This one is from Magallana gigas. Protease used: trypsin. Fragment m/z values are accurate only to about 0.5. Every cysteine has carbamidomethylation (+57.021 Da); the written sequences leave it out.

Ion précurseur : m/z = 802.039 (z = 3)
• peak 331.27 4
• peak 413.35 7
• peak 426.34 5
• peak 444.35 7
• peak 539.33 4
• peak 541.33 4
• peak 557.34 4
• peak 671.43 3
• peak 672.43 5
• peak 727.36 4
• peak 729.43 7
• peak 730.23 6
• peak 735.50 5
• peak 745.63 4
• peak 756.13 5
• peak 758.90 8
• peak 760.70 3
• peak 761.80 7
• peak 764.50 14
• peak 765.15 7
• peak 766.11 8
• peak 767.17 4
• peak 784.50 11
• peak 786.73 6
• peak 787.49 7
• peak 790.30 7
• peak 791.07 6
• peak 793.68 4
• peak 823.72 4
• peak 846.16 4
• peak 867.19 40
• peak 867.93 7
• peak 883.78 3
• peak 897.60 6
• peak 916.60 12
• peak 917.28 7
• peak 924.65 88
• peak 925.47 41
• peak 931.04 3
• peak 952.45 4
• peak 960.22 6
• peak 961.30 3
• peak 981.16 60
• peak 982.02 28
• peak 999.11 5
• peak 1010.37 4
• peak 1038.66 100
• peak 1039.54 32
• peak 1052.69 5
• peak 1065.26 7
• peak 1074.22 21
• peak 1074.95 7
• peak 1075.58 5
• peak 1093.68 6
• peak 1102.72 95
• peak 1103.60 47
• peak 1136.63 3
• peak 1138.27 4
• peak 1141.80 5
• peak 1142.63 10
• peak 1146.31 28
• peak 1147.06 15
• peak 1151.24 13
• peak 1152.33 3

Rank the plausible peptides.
{"LSGADLDSDDFEEIEELLHEK": "very strong"}

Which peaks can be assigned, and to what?
| m/z | ion |
|---|---|
| 413.35 | y3+ |
| 897.60 | y7+ |
| 766.11 | y12++ |
| 867.19 | y14++ |
| 924.65 | y15++ |
| 981.16 | y16++ |
| 1038.66 | y17++ |
| 1074.22 | y18++ |
| 1102.72 | y19++ |
| 1146.31 | y20++ |
| 764.50 | y20+++ |
| 444.35 | b5+ |
| 557.34 | b6+ |
| 672.43 | b7+ |
| 539.33 | b6-H2O+ |

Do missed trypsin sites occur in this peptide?
Zero missed sites.